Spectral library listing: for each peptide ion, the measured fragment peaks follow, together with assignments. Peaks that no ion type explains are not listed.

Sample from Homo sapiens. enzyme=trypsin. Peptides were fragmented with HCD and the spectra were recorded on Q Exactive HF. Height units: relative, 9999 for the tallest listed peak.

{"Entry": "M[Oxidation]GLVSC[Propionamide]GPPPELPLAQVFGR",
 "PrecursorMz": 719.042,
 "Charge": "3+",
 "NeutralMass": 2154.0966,
 "ms2": [[155.082,266,"int. GP"],[171.112,352,"int. GL"],[175.119,434,"y1"],[183.149,1466,"int. LP-CO"],[205.064,489,"b2"],[211.144,779,"int. LP"],[227.102,577,"int. PE"],[282.181,423,"int. PLA"],[290.149,368,"a3"],[318.147,1411,"b3"],[340.186,366,"int. PEL"],[379.210,402,"y3"],[421.207,666,"int. PPPE"],[444.258,1633,"y8 2+"],[478.281,527,"y4"],[606.333,1827,"y5"],[662.370,1333,"y12 2+"],[677.368,3867,"y6"],[735.312,1521,"b7"],[790.454,1561,"y7"],[832.364,602,"b8"],[887.505,9999,"y8"],[929.411,525,"b9"],[1000.596,603,"y9"],[1226.684,1764,"y11"],[1227.696,2136,"y11 M+1"],[1323.721,630,"y12"]]}
Confidence: 99%